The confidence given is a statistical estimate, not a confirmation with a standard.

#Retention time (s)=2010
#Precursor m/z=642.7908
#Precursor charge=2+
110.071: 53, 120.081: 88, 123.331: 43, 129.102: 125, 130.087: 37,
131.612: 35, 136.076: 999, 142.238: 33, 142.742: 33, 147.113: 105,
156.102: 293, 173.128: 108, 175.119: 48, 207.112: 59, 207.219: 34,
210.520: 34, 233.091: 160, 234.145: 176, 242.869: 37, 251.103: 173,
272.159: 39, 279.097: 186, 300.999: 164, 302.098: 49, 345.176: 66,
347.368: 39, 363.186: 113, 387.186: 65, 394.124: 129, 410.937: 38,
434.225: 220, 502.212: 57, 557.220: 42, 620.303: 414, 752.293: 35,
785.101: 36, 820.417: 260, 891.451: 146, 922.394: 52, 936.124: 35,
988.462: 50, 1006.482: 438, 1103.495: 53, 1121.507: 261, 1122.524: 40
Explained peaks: 129.102 -> y1-18, 130.087 -> y1-17, 136.076 -> imm(Y), 147.113 -> y1, 234.145 -> y2, 251.103 -> a2, 272.159 -> int. AK(lac), 279.097 -> b2, 302.098 -> int. DDA, 345.176 -> y3-18, 363.186 -> y3, 387.186 -> int. DAK(lac), 394.124 -> b3, 434.225 -> y4, 502.212 -> int. DDAK(lac), 620.303 -> y5, 820.417 -> y6, 891.451 -> y7, 922.394 -> b7, 1006.482 -> y8, 1103.495 -> y9-18, 1121.507 -> y9
Candidate: YDDAK(lac)WAESK
Match confidence: 0.90
Modified residues: lactylation on K5 | Elemental formula: C57H81N13O21 | Share of listed intensity explained: 73% | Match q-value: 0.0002 | Measured neutral mass: 1283.567 Da

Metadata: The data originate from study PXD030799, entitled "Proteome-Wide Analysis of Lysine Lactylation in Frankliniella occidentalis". Taxonomy: Frankliniella sp. BIOUG14947-G11. The sample: material: whole insect; extract: anti-lactyllysine immunoaffinity enrichment. Peptides were produced with trypsin as the protease. Instrument: Q Exactive HF, HCD.